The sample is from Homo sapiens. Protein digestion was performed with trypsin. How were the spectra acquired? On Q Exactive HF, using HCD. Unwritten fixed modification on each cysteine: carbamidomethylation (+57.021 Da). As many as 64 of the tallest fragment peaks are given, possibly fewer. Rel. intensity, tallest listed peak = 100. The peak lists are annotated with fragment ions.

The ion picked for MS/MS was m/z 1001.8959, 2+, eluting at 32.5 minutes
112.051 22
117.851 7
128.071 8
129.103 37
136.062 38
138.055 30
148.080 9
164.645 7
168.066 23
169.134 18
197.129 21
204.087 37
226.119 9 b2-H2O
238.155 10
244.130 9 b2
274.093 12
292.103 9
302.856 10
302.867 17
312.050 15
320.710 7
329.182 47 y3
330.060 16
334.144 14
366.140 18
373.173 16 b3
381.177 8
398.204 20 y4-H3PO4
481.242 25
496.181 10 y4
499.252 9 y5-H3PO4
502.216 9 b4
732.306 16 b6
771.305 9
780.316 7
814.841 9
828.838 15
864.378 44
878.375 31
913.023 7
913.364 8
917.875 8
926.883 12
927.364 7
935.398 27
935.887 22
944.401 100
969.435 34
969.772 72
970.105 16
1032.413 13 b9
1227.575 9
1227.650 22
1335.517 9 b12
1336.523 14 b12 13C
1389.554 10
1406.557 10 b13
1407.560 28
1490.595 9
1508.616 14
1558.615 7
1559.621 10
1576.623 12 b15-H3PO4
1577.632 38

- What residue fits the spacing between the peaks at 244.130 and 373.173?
  The interval measures 129.043 and matches glutamate (E), residue mass 129.043.

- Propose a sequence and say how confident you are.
  * DKEETEGNESSEATS[Phospho]PVN: secure

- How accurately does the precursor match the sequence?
  Since the calculated m/z is 1001.8917, the error works out to +4.2 ppm.